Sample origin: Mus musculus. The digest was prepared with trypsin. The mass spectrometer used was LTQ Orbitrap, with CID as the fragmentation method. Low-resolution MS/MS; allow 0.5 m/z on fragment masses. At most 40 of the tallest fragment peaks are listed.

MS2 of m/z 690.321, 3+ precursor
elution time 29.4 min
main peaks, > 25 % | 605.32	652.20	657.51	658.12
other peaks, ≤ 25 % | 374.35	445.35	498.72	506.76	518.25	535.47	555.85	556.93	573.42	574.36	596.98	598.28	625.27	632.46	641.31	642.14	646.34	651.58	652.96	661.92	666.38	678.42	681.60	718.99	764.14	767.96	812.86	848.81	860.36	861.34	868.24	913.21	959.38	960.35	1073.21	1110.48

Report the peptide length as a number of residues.
The peptide is 17 residues long.

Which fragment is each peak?
374.35 y3, 445.35 y4, 573.42 y5, 498.72 y8++, 1110.48 y9, 555.85 y9++, 605.32 y10++, 661.92 y11++, 767.96 y13++, 535.47 b4, 632.46 b5, 860.36 b7, 959.38 b8, 812.86 b13++, 506.76 y9-H3PO4++, 718.99 y13-H3PO4++, 518.25 b4-NH3, 764.14 b13-H3PO4++, 658.12 parent-H3PO4+++, 861.34 b7 13C, 960.35 b8 13C

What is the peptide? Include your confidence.
YKENPDIVNQS[Phospho]QQAQAR - firm